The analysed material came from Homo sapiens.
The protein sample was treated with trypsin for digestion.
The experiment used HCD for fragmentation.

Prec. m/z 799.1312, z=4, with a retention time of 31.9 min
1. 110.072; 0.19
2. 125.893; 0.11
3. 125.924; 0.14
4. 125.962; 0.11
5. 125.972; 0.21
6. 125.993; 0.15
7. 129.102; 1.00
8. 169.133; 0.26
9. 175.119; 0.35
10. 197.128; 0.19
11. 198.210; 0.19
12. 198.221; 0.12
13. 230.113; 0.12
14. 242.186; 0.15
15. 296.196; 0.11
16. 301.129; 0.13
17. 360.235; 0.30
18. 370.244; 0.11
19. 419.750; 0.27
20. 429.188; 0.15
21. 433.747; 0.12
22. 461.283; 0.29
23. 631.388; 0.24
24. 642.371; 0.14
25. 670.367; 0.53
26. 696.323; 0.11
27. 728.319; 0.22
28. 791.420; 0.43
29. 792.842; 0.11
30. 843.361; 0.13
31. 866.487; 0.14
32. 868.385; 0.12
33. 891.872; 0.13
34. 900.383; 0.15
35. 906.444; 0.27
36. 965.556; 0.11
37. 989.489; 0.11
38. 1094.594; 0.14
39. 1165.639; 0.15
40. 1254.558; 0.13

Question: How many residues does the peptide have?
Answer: Number of residues: 28.

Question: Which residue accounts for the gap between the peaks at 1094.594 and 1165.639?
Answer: Delta = 71.045; match: alanine (A) (residue mass 71.037).

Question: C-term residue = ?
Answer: Arginine, symbol R.

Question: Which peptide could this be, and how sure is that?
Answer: LKQYHPVVEATQNTESNSNM[Oxidation]DC[Carbamidomethyl]GLTGKR
Chance of being right: 98%

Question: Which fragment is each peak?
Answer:
- 670.37: b5
- 791.42: y7
- 175.12: y1
- 360.24: y3
- 461.28: y4
- 906.44: y8
- 169.13: PV-CO internal
- 631.39: y6
- 728.32: y13(2+)
- 197.13: PV internal
- 110.07: immonium H
- 429.19: QYH internal
- 1165.64: b10
- 900.38: y16(2+)
- 242.19: b2
- 642.37: a5
- 1094.59: b9
- 866.49: b7
- 301.13: YH internal
- 843.36: y15(2+)
- 1254.56: y11
- 891.87: y16-NH3(2+)
- 433.75: b7(2+)
- 868.39: y16-CH4SO(2+)
- 230.11: TQ internal
- 989.49: y9-CH4SO
- 296.20: PVV internal
- 696.32: y13-CH4SO(2+)
- 965.56: b8
- 370.24: b3
- 792.84: y14(2+)

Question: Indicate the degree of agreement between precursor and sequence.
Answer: The m/z should be 799.1305 in theory, so the error is +0.9 ppm.

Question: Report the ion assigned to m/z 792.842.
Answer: Identity of m/z 792.842: y14(2+) - the last 14 residues (ESNSNMDCGLTGKR), charge 2+.